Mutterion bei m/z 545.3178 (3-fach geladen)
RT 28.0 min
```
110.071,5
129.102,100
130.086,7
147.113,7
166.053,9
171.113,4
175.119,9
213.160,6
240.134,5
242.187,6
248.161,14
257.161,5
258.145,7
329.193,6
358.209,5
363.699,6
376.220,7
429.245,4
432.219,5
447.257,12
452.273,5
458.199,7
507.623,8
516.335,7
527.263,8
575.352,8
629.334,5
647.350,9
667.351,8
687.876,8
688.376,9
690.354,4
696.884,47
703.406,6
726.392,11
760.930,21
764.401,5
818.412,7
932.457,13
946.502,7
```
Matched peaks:
y1-18	129.102
y1-17	130.086
y1	147.113
b2	242.187
y2	248.161
y3-18	358.209
y3	376.220
y4-18	429.245
y4	447.257
y13(3+)	507.623
y5	575.352
y11(2+)	647.350
y12-18(2+)	687.876
y12-17(2+)	688.376
y12(2+)	696.884
y6	703.406
y13(2+)	760.930
Shortlist:
#1 IKVGRDYVQKAQTK | 99%
Monoisotopic mass: 1632.9311 Da; Precursor error: +0.3 ppm; Residues the ladder does not order: G4-V8

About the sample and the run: This sample is of Homo sapiens origin. The sample: clinical group: histologically normal; time: adult; material: gallbladder; extract: basic reversed-phase peptide fractionation; method: basic reversed-phase fractionation, LTQ Orbitrap Elite; fraction: 06. Digestion enzyme: trypsin. Fragmentation = HCD.